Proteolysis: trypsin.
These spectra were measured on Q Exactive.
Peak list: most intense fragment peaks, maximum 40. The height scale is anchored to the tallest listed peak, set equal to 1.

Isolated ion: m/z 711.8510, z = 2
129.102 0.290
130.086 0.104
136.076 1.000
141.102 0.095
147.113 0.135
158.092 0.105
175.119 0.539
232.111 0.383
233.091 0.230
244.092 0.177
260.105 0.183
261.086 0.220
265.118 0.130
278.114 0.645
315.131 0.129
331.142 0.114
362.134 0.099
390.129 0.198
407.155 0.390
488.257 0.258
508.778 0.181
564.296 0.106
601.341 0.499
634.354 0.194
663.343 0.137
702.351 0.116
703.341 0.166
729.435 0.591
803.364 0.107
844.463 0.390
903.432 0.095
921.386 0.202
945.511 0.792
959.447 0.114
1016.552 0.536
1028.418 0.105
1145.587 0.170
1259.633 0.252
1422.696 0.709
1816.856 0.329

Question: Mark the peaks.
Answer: 136.076 is Imm-Y, 945.511 is y8+, 1422.696 is parent+, 278.114 is b2+, 729.435 is y6+, 175.119 is y1+, 1016.552 is y9+, 601.341 is y5+, 407.155 is b3+, 844.463 is y7+, 488.257 is y4+, 1259.633 is y11+, 261.086 is b2-NH3+, 390.129 is b3-NH3+, 260.105 is b2-H2O+, 508.778 is y9++, 244.092 is int(NE), 1145.587 is y10+, 703.341 is parent-NH3++, 315.131 is int(NEA), 564.296 is y10-H2O++, 158.092 is y1-NH3+

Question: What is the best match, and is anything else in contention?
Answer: YNEATDKLNQAR (confidence 99%)

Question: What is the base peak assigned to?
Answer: Ion: Imm-Y. m/z: 136.076. Corresponds to the immonium ion of tyrosine.

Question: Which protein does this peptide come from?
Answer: ATP synthase subunit b, chloroplastic (atpF, Q6YXK2, Physcomitrium patens), residues 71 to 82.

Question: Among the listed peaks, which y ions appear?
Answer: y1, y4, y5, y6, y7, y8, y9, y10 and y11.